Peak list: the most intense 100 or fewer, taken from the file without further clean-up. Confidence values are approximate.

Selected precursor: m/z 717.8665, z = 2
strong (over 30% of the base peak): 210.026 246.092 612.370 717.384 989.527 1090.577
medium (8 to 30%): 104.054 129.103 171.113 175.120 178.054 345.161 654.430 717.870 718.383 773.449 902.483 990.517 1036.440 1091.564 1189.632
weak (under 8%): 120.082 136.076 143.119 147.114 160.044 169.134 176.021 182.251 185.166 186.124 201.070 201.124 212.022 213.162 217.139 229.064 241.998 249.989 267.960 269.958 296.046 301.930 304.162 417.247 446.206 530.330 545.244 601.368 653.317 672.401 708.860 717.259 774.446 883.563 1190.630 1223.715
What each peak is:
175.12: y1 +R
304.16: y2 +E
417.25: y3 +L
530.33: y4 +L
601.37: y5 +A
672.40: y6 +A
773.45: y7 +T
902.48: y8 +E
989.53: y9 +S
1090.58: y10 +T
1189.63: y11 +V
246.09: b2 +MN
345.16: b3 +V
446.21: b4 +T
229.06: b2-NH3
708.86: parent-H2O++
717.87: parent++
201.12: internal VT
104.05: imm M
774.45: y7 iso1
1190.63: y11 iso1
Leading candidate: MNVTSETAALLER - very high, 99%
Mods: none
Mass error: +0.0 ppm
Share of listed intensity explained: 42%
Bonds covered: 11 of 12
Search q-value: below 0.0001
Stretches of unproven order: M1-N2

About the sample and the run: Digest: trypsin. The peptides were measured on Q Exactive.